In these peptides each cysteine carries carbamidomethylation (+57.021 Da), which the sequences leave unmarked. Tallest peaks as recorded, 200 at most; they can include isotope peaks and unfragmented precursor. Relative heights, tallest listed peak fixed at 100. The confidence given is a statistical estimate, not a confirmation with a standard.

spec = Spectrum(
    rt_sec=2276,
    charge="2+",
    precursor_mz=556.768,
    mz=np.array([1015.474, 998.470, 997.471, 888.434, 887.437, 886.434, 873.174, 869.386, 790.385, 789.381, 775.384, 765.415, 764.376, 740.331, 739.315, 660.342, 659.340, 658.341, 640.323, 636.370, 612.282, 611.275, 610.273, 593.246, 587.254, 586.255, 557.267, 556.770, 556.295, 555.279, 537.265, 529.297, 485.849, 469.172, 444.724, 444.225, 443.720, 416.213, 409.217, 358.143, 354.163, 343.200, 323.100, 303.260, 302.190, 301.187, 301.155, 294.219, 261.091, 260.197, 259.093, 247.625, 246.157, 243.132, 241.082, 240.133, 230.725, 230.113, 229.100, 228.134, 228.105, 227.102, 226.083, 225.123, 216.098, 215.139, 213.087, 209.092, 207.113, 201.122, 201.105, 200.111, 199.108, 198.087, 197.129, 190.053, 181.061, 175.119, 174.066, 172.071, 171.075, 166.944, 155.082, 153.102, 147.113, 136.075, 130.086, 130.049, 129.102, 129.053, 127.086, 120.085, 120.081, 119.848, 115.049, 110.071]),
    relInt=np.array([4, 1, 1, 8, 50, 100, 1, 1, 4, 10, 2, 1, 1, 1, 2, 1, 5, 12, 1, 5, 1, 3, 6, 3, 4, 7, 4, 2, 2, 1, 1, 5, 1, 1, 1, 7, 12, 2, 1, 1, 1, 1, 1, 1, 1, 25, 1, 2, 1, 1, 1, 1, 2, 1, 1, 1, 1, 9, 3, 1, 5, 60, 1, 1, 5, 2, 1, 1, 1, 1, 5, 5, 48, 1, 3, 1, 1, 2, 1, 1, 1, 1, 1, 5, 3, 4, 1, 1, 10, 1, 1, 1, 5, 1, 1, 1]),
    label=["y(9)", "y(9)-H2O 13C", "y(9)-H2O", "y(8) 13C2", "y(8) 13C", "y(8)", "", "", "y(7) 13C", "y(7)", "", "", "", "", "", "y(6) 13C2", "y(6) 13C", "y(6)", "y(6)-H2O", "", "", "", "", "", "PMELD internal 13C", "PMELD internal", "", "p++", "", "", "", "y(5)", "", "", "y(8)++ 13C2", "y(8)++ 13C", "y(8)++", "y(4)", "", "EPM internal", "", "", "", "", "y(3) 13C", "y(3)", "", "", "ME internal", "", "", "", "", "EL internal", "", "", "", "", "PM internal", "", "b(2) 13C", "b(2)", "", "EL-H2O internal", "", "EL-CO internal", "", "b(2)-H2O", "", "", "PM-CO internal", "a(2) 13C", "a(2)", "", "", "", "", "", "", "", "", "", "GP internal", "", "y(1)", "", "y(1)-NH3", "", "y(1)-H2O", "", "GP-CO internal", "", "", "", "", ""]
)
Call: PEPMELDGPK
Conf.: 0.99
Also possible: n/a
Modifications: none
Calculated mass: 1111.5220 Da
Taxon: Homo sapiens
Neutral mass: 1111.521 Da
Order taken from the database: G8-P9

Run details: Sample: Homo sapiens. The peptide ions were fragmented by HCD.